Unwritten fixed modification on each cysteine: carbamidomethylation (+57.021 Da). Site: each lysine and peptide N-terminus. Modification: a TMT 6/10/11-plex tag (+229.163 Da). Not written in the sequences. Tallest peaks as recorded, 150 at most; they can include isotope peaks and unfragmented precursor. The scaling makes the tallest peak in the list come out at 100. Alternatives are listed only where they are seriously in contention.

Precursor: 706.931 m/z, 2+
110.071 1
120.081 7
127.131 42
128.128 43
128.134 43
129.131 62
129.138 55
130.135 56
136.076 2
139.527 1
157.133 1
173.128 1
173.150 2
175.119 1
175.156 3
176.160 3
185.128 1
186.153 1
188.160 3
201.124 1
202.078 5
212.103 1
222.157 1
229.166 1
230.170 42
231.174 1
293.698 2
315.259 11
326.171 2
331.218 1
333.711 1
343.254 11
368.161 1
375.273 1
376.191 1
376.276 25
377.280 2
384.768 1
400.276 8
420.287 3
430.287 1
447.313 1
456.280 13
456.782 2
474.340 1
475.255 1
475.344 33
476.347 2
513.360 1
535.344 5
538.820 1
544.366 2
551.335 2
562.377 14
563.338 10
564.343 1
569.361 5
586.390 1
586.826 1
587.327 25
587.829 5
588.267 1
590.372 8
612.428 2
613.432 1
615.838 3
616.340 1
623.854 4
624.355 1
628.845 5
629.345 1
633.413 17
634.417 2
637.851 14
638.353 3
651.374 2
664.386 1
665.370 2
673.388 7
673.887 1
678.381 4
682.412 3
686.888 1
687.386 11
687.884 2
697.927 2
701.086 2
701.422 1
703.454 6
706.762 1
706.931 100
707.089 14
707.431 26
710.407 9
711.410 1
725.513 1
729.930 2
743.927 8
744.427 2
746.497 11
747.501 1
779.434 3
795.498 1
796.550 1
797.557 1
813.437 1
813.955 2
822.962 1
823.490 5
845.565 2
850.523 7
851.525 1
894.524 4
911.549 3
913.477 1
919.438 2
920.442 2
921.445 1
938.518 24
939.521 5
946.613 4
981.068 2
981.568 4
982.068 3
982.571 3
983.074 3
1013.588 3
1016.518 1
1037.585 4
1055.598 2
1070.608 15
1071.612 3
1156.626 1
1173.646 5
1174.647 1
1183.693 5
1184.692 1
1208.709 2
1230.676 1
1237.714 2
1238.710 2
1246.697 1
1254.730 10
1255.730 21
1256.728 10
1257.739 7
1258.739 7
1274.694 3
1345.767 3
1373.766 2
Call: IGYFLDVK (very strong)
Modifications: only the fixed ones
Molecular formula: C63[13C]8H111N11[15N]2O16
Calculated mass: 1411.8481 Da
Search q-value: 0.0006
Peak labels: y1 (376.276) | y2 (475.344) | y3 (590.372) | y4 (703.454) | y5 (850.523) | y6 (1013.588) | y7 (1070.608) | b1 (343.254) | b2 (400.276) | b3 (563.338) | b4 (710.407) | b5 (823.490) | b6 (938.518) | b7 (1037.585) | a1 (315.259) | a3 (535.344) | a4 (682.412) | a5 (795.498) | precursor-H2O(2+) (697.927) | precursor(2+) (706.931) | internal GYF (368.161) | internal FLDV (475.255) | immonium F (120.081) | immonium Y (136.076) | tag ion (230.170) | tag reporter (127.131) | tag reporter (128.128) | tag reporter (128.134) | tag reporter (129.131) | tag reporter (129.138) | tag reporter (130.135) | tag ion M+1 (231.174) | y1 M+1 (377.280) | y2 M+1 (476.347) | b3 M+1 (564.343) | precursor(2+) M+1 (707.431) | b4 M+1 (711.410) | y5 M+1 (851.525) | b6 M+1 (939.521) | y7 M+1 (1071.612)

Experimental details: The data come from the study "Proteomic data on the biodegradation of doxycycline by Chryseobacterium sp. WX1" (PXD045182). Material from Chryseobacterium sp. P567 was analysed. Experimental condition: strain: WX1; material: cells; time: 24 h; medium: doxycycline degradation medium. Peptides were generated by digestion with trypsin. Fragmentation by HCD; spectra measured on Orbitrap Exploris 480.